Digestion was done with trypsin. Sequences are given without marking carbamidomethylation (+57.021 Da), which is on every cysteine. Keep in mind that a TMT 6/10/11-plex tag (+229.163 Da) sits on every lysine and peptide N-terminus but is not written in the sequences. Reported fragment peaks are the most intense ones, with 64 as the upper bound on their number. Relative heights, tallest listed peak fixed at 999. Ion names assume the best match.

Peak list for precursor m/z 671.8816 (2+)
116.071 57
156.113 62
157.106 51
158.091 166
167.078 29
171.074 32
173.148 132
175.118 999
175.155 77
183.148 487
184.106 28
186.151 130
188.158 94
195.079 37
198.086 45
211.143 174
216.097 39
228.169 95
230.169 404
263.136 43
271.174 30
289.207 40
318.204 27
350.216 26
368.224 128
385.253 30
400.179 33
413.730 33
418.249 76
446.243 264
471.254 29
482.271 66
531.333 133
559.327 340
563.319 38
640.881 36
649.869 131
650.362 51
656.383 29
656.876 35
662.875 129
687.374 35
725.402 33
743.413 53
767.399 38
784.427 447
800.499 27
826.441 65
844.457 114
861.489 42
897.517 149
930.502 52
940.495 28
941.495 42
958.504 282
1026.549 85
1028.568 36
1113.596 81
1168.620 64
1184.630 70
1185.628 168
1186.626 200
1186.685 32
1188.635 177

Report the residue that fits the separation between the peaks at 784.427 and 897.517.
A gap of 113.090 fits leucine or isoleucine (L/I), residue mass 113.084.

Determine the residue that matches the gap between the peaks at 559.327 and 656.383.
gap=97.056; residue=proline (P); residue mass=97.053

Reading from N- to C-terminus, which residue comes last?
R = arginine.

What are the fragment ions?
175.118: y1; 183.148: LP-CO internal; 784.427: y7; 230.169: intact tag; 559.327: b3; 958.504: b7; 446.243: b2; 211.143: LP internal; 158.091: y1-NH3; 897.517: y8; 531.333: a3; 662.875: p-H2O²⁺; 368.224: y3-NH3; 844.457: b6; 1026.549: y9; 418.249: a2; 482.271: y4-NH3; 826.441: b6-H2O; 1168.620: b9; 743.413: b5; 930.502: a7; 157.106: y1-H2O; 198.086: TN-H2O internal; 289.207: a1; 216.097: TN internal; 767.399: y7-NH3; 687.374: y6; 725.402: b5-H2O; 400.179: PSTN internal; 385.253: y3; 271.174: y2-NH3; 656.383: b4; 940.495: b7-H2O

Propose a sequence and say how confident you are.
SELPSTNPIR 0.99

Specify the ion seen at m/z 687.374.
m/z 687.374 is labelled y6, which refers to the last 6 residues (STNPIR), charge 1+.

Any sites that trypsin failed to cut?
No missed sites.